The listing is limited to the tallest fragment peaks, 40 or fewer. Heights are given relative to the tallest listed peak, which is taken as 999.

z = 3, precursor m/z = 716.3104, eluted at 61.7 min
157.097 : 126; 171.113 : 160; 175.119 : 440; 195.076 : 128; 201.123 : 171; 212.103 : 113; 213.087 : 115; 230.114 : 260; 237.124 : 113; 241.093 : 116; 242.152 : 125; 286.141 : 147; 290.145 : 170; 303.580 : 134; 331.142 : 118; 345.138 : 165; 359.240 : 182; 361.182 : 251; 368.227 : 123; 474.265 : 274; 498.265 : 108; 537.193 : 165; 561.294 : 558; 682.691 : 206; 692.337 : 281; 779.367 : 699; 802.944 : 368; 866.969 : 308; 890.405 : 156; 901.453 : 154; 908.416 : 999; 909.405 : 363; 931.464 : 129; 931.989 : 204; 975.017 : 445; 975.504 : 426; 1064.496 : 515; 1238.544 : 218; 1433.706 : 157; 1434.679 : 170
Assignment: NGSYDIGMAC(pam)GVESMSLADR
Certainty: 0.99
Modifications: propionamide on C10
Monoisotopic mass: 2145.9129 Da
Cleavages seen: 11 of 19
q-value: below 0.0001
Protein: Acetyl-CoA acyltransferase 1 (ACAA1, Q3ZC41)
Species: Bos taurus
Measured neutral mass: 2145.909 Da
Order not shown by the fragments: N1-D5, I6-A9, G11-V12
Annotation:
* 175.12 = y1
* 290.15 = y2
* 361.18 = y3
* 474.27 = y4
* 561.29 = y5
* 692.34 = y6
* 779.37 = y7
* 908.42 = y8
* 1064.50 = y10
* 1238.54 = y11
* 537.19 = b5
* 890.41 = y8-H2O
* 241.09 = b3-H2O
* 157.10 = GV internal
* 171.11 = IG internal
* 201.12 = SL internal
* 331.14 = C(pam)GV internal

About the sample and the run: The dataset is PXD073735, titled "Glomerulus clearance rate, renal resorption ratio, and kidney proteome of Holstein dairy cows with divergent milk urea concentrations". The sample under study is from Bos taurus. Conditions of this sample: strain: German Holstein; material: kidney cortex and medulla; medium: total mixed ration, 15% crude protein. Digestion: trypsin. Source instrument: Q Exactive HF.